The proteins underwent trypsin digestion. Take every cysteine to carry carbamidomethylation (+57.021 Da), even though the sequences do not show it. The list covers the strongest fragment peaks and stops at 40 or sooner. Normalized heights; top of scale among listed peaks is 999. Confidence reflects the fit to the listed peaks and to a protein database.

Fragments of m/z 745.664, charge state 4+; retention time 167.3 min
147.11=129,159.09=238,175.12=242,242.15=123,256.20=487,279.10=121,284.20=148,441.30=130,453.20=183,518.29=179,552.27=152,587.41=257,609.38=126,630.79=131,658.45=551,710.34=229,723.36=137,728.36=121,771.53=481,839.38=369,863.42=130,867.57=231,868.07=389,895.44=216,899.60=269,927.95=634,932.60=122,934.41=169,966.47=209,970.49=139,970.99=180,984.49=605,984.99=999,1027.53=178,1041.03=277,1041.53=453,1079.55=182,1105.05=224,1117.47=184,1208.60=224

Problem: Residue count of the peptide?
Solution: Its length is 26 residues.

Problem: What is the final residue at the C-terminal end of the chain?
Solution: Lysine, i.e. K.

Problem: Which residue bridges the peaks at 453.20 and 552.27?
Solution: The step is 99.07; valine (V) has residue mass 99.07 and matches it.

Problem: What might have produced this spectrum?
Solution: PPEEVSAEYDEPLRIELLQLATLLLK
Estimated confidence: 0.99

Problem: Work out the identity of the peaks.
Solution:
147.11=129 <y1>,159.09=238 <unknown>,175.12=242 <unknown>,242.15=123 <int(LQ)>,256.20=487 <unknown>,279.10=121 <int(YD)>,284.20=148 <unknown>,441.30=130 <y8-H2O++>,453.20=183 <b4>,518.29=179 <unknown>,552.27=152 <b5>,587.41=257 <y5>,609.38=126 <int(PLRIE)>,630.79=131 <unknown>,658.45=551 <y6>,710.34=229 <b7>,723.36=137 <unknown>,728.36=121 <unknown>,771.53=481 <y7>,839.38=369 <b8>,863.42=130 <b15++>,867.57=231 <y15++>,868.07=389 <y15++ isotope>,895.44=216 <unknown>,899.60=269 <y8>,927.95=634 <b16++>,932.60=122 <unknown>,934.41=169 <unknown>,966.47=209 <unknown>,970.49=139 <unknown>,970.99=180 <unknown>,984.49=605 <b17++>,984.99=999 <b17++ isotope>,1027.53=178 <unknown>,1041.03=277 <b18++>,1041.53=453 <b18++ isotope>,1079.55=182 <unknown>,1105.05=224 <b19++>,1117.47=184 <b10>,1208.60=224 <unknown>

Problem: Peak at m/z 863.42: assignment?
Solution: m/z 863.42 is assigned as b15++, that is, the first 15 residues (PPEEVSAEYDEPLRI), charge 2+.

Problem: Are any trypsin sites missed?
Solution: 1, namely after R14.

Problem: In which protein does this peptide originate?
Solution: (thale cress) hypothetical protein (AT9943_LOCUS17649, A0A7G2F699), residues 2228 to 2253; it is shared, with other genes numbering 9.